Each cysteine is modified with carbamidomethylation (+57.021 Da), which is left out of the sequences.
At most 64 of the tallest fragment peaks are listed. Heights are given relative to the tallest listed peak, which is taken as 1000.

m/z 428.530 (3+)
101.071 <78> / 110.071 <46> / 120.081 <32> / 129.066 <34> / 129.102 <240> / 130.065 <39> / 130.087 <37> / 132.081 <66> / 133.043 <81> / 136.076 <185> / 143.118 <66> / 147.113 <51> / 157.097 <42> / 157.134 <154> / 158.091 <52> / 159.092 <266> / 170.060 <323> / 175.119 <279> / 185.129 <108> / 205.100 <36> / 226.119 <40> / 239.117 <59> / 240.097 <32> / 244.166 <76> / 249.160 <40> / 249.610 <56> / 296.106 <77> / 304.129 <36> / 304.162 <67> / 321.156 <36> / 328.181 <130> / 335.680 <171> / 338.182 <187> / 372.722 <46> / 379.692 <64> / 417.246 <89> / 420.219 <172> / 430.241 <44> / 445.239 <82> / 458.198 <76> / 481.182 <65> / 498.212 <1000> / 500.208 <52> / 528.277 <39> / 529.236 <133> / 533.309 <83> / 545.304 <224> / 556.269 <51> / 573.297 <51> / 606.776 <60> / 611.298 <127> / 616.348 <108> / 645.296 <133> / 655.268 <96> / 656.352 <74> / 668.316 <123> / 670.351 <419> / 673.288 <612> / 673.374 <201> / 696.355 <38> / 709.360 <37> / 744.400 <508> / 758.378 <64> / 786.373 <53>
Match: AGREDSGICYR
Estimated confidence: 99%
Formula: C51H82N18O19S
Calculated monoisotopic mass: 1282.5724 Da
Bond coverage: 9 of 10
Protein match: ATP-dependent RNA helicase DHX33 (DHX33, Q9H6R0)
Protein positions: 406-416
Taxon: Homo sapiens
Precursor neutral mass: 1282.568 Da
Residues the ladder does not order: E4-D5
Peak identities:
498.212,y3
673.288,b7
175.119,y1
338.182,y2
136.076,imm. Y
529.236,b5
645.296,a7
611.298,y4
668.316,y5
133.043,imm. C(cam)
101.071,a2
458.198,internal GRED
481.182,y3-NH3
758.378,a8
606.776,y10(2+)
249.610,y3(2+)
786.373,b8
158.091,y1-NH3
500.208,y8(2+)
321.156,y2-NH3
129.066,b2

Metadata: The sample is from Homo sapiens. Recorded for this sample: material: cell line; strain: PEO1. Proteins were proteolysed with trypsin. Frag. method: HCD.